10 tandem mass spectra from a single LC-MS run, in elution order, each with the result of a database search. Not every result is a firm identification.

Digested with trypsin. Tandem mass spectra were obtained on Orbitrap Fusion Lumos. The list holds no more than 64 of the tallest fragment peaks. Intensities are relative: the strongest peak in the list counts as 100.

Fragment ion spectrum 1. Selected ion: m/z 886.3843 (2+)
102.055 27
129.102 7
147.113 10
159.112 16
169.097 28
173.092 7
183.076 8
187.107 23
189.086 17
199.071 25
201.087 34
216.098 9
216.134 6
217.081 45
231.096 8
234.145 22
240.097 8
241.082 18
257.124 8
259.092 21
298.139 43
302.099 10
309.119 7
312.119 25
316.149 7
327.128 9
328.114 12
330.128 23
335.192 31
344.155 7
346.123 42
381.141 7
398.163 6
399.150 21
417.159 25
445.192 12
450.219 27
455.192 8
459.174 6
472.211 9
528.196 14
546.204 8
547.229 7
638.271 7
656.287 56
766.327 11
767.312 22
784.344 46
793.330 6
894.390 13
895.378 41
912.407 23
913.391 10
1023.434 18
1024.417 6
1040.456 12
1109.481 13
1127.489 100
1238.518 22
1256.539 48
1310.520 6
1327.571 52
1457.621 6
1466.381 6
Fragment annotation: -
Top hit: not identified

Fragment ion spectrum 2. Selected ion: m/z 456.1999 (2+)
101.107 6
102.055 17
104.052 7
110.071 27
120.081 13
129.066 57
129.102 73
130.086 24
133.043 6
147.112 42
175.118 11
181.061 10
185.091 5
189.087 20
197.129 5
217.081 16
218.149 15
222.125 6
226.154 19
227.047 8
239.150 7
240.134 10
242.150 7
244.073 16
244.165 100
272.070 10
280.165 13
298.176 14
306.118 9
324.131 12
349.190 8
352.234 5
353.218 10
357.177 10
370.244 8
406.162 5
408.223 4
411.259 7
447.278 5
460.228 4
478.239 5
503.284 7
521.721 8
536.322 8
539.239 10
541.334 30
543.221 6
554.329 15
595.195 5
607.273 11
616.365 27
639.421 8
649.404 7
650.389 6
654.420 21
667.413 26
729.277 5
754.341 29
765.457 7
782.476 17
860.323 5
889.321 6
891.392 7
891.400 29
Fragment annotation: -
Top hit: none found

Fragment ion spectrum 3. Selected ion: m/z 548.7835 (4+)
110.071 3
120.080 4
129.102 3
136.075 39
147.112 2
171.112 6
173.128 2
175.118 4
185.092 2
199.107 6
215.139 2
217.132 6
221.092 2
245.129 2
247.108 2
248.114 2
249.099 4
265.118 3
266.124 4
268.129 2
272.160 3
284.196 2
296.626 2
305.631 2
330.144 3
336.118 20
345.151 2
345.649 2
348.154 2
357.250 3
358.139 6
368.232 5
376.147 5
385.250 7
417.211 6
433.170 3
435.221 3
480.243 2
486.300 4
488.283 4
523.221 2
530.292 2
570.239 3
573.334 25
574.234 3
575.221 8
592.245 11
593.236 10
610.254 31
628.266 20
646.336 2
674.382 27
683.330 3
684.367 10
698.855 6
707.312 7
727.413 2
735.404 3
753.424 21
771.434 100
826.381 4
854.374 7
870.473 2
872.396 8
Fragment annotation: -
Top hit: not identified
Several fragments fit a peptide of similar m/z: QHSSTSPFPTSTPLR [z=3] - 175.118: y(1) | 266.124: b(2) | 486.300: y(4) | 573.334: y(5) | 628.266: b(6) | 674.382: y(6) | 771.434: y(7)

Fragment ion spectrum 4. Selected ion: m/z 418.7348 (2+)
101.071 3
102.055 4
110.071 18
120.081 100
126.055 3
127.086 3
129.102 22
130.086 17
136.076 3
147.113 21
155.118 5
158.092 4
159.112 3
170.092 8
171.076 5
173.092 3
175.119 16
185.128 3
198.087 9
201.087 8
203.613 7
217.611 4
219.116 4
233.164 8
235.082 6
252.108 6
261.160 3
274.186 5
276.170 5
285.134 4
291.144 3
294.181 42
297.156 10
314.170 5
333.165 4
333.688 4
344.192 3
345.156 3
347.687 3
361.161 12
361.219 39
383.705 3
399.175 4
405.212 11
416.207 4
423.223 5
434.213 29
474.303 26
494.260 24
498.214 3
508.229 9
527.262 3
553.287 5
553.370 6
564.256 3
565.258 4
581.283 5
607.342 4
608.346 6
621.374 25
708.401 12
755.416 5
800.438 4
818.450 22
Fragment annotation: 175.119: y(1) | 274.186: y(2) | 361.219: y(3) | 474.303: y(4) | 621.374: y(5) | 708.401: y(6) | 158.092: y(1)-NH3 | 344.192: y(3)-NH3 | 198.087: b(2)-H2O | 345.156: b(3)-H2O | 101.071: a(1) | 120.081: immonium F
Top hit: QSFLSVR
ID confidence: 0.98
Monoisotopic mass: 835.4552 Da
Share of listed intensity explained: 37%
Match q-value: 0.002
Order not shown by the fragments: none

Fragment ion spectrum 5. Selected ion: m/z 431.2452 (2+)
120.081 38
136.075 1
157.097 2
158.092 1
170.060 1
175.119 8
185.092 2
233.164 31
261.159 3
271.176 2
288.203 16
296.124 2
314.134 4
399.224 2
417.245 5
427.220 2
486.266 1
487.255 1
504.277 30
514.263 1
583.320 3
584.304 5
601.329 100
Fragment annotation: 175.119: y(1) | 288.203: y(2) | 417.245: y(3) | 504.277: y(4) | 601.329: y(5) | 261.159: b(2) | 158.092: y(1)-NH3 | 271.176: y(2)-NH3 | 486.266: y(4)-H2O | 487.255: y(4)-NH3 | 583.320: y(5)-H2O | 584.304: y(5)-NH3 | 233.164: a(2) | 157.097: int(PS-CO) | 185.092: int(PS) | 296.124: int(PSE-H2O) | 314.134: int(PSE) | 427.220: int(LPSE) | 120.081: immonium F
Top hit: FLPSELR
ID confidence: 0.90
Monoisotopic mass: 860.4756 Da
Share of listed intensity explained: 98%
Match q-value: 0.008
Order not shown by the fragments: F1-L2

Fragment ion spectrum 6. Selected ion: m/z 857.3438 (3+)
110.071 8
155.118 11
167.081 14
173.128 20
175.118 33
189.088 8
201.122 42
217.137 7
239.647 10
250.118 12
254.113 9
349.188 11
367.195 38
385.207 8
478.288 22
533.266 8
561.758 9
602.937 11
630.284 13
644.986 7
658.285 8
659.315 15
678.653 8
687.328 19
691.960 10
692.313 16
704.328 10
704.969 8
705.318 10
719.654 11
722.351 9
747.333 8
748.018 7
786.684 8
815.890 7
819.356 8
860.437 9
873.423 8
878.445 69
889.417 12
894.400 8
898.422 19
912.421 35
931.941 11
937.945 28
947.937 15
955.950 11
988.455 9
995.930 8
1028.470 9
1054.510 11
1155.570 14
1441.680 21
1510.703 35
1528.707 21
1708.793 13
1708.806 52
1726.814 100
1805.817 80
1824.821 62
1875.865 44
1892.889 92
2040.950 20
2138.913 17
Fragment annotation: -
Top hit: unknown

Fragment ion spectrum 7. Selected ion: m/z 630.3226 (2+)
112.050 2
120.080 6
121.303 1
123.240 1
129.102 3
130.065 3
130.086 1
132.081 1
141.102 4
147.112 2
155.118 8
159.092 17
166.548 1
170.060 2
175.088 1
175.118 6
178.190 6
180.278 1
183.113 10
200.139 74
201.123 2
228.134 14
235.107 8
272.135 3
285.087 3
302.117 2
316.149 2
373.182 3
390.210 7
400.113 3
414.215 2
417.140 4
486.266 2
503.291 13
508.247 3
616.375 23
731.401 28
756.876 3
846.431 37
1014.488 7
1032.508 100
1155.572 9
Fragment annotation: -
Top hit: no confident match

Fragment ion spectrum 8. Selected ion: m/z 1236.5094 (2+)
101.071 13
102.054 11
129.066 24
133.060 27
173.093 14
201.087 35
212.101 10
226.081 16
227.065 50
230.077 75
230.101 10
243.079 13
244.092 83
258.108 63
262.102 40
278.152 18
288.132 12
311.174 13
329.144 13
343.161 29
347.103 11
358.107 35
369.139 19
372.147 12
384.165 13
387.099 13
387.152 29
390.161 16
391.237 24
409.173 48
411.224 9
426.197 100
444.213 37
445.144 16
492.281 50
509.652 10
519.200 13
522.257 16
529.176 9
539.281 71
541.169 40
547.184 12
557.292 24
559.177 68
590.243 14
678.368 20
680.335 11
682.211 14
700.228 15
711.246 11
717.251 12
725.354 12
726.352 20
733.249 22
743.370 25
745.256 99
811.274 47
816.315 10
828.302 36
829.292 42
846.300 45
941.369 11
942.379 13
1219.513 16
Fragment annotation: -
Top hit: unidentified

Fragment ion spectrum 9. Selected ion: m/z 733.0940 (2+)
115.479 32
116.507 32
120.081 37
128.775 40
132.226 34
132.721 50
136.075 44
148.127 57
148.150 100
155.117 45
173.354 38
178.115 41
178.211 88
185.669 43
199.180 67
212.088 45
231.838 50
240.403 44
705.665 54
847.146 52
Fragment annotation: -
Top hit: no reliable match

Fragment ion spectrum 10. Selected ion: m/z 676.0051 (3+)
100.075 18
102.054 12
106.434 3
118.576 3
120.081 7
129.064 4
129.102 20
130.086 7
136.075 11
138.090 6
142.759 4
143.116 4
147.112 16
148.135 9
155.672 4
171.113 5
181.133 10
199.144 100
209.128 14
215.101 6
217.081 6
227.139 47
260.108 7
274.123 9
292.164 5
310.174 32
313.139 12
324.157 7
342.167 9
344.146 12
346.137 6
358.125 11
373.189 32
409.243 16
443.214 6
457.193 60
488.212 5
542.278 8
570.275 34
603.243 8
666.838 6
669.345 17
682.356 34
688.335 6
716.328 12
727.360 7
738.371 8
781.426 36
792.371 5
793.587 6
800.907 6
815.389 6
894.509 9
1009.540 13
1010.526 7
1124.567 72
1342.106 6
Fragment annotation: -
Top hit: no reliable match